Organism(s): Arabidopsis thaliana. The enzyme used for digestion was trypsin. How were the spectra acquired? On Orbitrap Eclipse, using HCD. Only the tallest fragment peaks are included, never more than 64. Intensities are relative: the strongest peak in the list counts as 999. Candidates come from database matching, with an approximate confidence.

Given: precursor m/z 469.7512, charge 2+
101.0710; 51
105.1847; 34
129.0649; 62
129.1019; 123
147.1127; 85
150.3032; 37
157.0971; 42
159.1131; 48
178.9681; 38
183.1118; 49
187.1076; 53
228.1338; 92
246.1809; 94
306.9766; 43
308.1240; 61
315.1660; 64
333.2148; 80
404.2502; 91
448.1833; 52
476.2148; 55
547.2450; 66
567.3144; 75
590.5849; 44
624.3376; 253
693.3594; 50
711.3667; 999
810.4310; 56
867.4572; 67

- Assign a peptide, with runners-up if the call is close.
  AGVSGYASVK (99%)

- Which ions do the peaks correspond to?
    101.0710 a2+
  129.0649 b2+
  129.1019 y1-H2O+
  147.1127 y1+
  157.0971 internal GV
  159.1131 internal VS-CO
  187.1076 internal VS
  228.1338 b3+
  246.1809 y2+
  308.1240 internal SGY
  315.1660 b4+
  333.2148 y3+
  404.2502 y4+
  567.3144 y5+
  624.3376 y6+
  693.3594 y7-H2O+
  711.3667 y7+
  810.4310 y8+
  867.4572 y9+

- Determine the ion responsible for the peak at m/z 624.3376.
  Ion: y6+. m/z: 624.3376. Corresponds to the last 6 residues (GYASVK), charge 1+.

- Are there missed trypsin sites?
  No site was missed.